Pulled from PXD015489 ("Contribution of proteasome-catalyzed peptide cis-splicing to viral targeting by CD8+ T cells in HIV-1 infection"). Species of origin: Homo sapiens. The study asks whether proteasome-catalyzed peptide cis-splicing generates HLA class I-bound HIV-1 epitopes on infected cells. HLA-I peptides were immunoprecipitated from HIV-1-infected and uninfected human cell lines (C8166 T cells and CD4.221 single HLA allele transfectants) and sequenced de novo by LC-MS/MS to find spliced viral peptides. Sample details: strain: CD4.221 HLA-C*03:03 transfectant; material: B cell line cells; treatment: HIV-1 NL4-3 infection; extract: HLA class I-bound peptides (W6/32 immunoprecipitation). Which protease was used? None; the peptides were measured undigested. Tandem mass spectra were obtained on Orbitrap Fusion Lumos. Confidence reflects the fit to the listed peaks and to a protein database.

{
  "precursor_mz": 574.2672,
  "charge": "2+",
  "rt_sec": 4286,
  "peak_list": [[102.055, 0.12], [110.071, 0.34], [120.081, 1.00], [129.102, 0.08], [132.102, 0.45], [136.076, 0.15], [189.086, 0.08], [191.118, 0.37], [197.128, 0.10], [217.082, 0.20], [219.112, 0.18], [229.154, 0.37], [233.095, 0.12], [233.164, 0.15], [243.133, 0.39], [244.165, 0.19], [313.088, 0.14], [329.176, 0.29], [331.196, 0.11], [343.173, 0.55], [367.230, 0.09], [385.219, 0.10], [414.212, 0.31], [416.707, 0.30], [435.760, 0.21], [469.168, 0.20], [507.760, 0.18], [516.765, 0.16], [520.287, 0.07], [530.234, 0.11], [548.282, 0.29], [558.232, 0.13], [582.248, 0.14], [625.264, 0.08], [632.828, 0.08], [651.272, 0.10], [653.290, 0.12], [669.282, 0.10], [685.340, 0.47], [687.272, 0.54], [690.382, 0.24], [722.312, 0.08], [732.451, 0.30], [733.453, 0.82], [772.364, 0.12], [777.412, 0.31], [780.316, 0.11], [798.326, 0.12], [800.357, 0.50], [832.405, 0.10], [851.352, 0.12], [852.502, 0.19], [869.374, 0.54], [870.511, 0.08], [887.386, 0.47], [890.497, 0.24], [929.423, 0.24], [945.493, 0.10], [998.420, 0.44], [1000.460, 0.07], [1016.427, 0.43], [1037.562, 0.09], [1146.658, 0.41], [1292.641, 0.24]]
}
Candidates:
1) FADSHELSEL: 99%
Molecular formula: C50H74N12O19 | Theoretical neutral mass: 1146.5193 Da | Error: +0.5 ppm | Matched intensity: 43% | Bond coverage: 7 of 9 | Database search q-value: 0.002 | Species: Homo sapiens | Measured neutral mass: 1146.520 Da | Order not fixed by the main ion series: D3-H5
Fragment annotation:
ion	m/z
y1	132.102
y8	929.423
y9	1000.460
b2	219.112
b5	558.232
b6	687.272
b7	800.357
b8	887.386
b9	1016.427
y2-H2O	243.133
b8-H2O	869.374
b9-H2O	998.420
a2	191.118
a5	530.234
a7	772.364
internal-DSHE	469.168
E immonium	102.055
H immonium	110.071
F immonium	120.081